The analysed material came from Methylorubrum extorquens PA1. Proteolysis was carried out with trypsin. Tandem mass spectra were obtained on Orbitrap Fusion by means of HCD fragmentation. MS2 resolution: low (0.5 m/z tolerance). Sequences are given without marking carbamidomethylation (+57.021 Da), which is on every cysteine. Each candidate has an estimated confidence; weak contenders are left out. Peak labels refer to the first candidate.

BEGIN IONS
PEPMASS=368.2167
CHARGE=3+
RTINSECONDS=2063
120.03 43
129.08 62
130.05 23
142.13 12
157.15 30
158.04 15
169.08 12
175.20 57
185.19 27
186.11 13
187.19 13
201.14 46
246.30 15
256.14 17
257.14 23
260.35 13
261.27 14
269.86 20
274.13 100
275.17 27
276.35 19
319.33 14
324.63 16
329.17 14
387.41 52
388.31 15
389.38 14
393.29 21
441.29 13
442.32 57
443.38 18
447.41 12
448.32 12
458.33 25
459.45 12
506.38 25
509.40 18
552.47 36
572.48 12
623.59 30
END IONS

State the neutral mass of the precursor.
Multiplying (m/z − 1.00728) by 3 gives a neutral mass of 1101.628 Da.

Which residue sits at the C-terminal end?
Arginine [R].

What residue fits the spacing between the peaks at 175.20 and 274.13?
Spacing 98.93 -> valine (V), residue mass 99.07.

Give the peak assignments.
imm(F) 120.03; y1-H2O 157.15; y1 175.20; b3 2+ 187.19; y2 274.13; y3 387.41; y3 isotope 388.31; b4-H2O 442.32; b4-H2O isotope 443.38; y4 458.33; y5 572.48

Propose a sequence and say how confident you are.
1. KFPSANAIVR (99%)

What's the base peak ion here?
Ion: y2. m/z: 274.13. Corresponds to the last 2 residues (VR), charge 1+.